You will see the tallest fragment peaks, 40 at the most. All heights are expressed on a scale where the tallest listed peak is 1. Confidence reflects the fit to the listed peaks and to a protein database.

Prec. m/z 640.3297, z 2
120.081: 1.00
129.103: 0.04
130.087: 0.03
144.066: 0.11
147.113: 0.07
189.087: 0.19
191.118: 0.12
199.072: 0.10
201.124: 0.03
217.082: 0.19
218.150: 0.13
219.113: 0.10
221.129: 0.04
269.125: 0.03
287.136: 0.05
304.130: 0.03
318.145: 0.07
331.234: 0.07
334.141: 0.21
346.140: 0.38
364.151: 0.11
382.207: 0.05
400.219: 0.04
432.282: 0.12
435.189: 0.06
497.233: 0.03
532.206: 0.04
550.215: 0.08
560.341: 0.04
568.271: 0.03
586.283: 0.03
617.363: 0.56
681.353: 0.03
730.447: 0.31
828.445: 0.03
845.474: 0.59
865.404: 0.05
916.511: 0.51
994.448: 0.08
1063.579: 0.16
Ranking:
- DTFADIGQTIAK, probability 0.65
- ESFADIGQTLAK, probability 0.25
Different peptides fit this precursor.
Peaks accounted for (best match):
120.081 → imm F
129.103 → y(1)-H2O
130.087 → y(1)-NH3
147.113 → y(1)
189.087 → a(2)
191.118 → int. FA-CO
199.072 → b(2)-H2O
201.124 → y(2)-NH3
217.082 → b(2)
218.150 → y(2)
219.113 → int. FA
269.125 → int. GQT-H2O
287.136 → int. GQT
331.234 → y(3)
334.141 → int. FAD
346.140 → b(3)-H2O
364.151 → b(3)
400.219 → int. IGQT
432.282 → y(4)
435.189 → b(4)
532.206 → b(5)-H2O
550.215 → b(5)
560.341 → y(5)
617.363 → y(6)
730.447 → y(7)
828.445 → y(8)-NH3
845.474 → y(8)
916.511 → y(9)
1063.579 → y(10)

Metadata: Sample source (organism): Enterobacter cloacae. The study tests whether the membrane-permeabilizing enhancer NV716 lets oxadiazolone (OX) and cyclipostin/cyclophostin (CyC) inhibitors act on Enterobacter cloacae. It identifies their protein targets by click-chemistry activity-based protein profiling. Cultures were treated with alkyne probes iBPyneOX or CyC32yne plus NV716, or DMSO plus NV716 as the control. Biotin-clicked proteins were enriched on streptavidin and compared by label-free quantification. Sample details: strain: ATCC 23355; material: cell lysate; extract: streptavidin enrichment of click-labelled proteins. Protease for the digest: trypsin. The mass spectrometer used for acquisition was Q Exactive Plus. Charge deconvolution was applied to those fragments whose charge was readable.